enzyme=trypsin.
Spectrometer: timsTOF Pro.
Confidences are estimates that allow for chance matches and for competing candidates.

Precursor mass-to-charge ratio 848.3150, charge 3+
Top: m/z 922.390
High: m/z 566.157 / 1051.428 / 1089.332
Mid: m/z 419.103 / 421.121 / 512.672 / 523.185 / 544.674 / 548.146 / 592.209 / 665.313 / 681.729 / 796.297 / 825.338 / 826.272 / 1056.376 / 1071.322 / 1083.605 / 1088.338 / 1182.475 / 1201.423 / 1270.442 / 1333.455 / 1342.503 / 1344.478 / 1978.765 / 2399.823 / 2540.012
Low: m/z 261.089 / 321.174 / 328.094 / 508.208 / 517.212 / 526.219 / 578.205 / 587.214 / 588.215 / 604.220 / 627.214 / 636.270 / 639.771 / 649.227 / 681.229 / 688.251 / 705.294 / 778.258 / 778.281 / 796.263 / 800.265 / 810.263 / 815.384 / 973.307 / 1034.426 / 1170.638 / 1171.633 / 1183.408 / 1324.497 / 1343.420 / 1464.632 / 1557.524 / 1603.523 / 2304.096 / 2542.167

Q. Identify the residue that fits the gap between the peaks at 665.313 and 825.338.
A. The distance between the peaks is 160.025, which fits the residue mass of cysteine (C) with carbamidomethylation, 160.031.

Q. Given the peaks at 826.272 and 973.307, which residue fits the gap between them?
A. The spacing of 147.035 matches methionine (M) with oxidation, whose residue mass is 147.035.

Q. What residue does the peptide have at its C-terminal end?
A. The residue is lysine (K).

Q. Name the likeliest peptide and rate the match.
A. EC[Carbamidomethyl]M[Oxidation]EPYM[Oxidation]DLC[Carbamidomethyl]MEPC[Carbamidomethyl]TQDSSK
Confidence: almost certain
Other contenders: -

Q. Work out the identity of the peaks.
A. 261.089 [int(ME)] | 321.174 [y3] | 419.103 [b3-H2O] | 421.121 [int(C[Carbamidomethyl]ME)] | 517.212 [y9-H2O²⁺] | 523.185 [int(PYM[Oxidation]D)] | 526.219 [y9²⁺] | 548.146 [b4-H2O] | 566.157 [b4] | 636.270 [int(PYM[Oxidation]DL)] | 665.313 [y6] | 796.297 [int(PYM[Oxidation]DLC[Carbamidomethyl])] | 825.338 [y7] | 826.272 [b6] | 922.390 [y8] | 973.307 [b7] | 1051.428 [y9] | 1088.338 [b8] | 1182.475 [y10] | 1183.408 [b9-H2O] | 1201.423 [b9] | 1324.497 [y11-H2O] | 1342.503 [y11] | 1343.420 [b10-H2O] | 1557.524 [b12-CH4SO] | 1603.523 [b12-H2O]